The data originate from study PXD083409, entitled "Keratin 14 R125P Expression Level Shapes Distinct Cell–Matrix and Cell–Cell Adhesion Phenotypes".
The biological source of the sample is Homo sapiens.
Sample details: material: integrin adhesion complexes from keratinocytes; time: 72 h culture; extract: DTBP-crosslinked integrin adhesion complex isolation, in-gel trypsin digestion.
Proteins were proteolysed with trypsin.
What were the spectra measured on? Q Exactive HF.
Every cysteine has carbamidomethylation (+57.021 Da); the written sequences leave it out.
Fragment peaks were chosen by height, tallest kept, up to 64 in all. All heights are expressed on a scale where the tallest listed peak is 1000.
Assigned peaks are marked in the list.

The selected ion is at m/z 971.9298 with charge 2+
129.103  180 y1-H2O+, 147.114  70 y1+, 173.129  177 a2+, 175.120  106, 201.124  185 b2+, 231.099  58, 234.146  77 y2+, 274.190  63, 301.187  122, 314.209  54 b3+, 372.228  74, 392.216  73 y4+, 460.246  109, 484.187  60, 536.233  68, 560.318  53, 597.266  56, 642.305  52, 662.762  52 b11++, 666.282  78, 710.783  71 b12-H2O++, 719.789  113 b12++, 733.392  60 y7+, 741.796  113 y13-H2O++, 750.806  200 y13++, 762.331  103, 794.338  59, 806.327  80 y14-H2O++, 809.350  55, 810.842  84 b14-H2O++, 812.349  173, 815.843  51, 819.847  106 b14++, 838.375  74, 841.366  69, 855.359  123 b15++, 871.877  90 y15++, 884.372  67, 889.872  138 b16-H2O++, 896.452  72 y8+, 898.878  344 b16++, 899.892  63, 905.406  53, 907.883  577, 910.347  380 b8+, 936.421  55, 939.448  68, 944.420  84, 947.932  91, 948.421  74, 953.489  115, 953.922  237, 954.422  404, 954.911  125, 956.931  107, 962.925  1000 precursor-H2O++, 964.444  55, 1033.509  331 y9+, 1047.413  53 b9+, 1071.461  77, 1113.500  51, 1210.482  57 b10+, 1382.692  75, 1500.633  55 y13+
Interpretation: SLLEGQEDHYNNLSASK and a calcium ion in place of two protons (+37.947 Da), position not fixed by the fragments
Estimated confidence: strong, 90%
Source protein: Keratin, type I cytoskeletal 19 (KRT19, P08727)
Position in protein: 382-398